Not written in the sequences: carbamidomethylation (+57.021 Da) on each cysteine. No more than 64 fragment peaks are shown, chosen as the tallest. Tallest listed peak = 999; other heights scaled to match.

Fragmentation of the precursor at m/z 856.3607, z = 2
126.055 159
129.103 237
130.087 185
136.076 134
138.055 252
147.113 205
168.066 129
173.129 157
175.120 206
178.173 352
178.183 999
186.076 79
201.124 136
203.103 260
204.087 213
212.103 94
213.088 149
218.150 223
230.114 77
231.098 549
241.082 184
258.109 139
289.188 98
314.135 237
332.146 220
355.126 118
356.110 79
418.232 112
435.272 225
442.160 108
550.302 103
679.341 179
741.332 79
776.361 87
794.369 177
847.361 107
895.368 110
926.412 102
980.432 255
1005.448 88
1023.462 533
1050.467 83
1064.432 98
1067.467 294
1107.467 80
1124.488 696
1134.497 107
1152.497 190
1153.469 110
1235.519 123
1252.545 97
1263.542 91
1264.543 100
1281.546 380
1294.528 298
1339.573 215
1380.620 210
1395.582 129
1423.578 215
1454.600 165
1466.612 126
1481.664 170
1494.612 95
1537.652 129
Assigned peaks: 175.12: y1; 230.11: a2; 241.08: b2-NH3; 258.11: b2; 355.13: b3-H2O; 356.11: b3-NH3; 435.27: y3; 442.16: b4-H2O; 550.30: y4; 679.34: y5; 776.36: y6-H2O; 794.37: y6; 980.43: y8; 1067.47: y9; 1107.47: y10-NH3; 1124.49: y10; 1235.52: y11-NH3; 1252.55: y11; 1339.57: y12; 1454.60: y13
Likeliest peptide: QEDSQGSGEDEDFIR
Certainty: 99%
Chemical formula: C68H102N20O32
Mass error: +5.8 ppm
Explained intensity: 29%
Bond coverage: 11 of 14
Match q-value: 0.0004
From protein: Protein piccolo (Pclo, Q9QYX7)
Position in protein: 1478-1492

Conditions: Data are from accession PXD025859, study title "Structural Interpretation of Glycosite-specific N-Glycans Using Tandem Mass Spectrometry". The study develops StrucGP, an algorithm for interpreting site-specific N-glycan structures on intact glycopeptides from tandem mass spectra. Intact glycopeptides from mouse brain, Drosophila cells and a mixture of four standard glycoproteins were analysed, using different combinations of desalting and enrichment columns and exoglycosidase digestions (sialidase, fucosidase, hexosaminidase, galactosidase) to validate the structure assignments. Sample conditions: organism: Mus musculus; material: brain; treatment: fucosidase. Protease: trypsin. MS instrument: Orbitrap Fusion Lumos | fragmentation: HCD.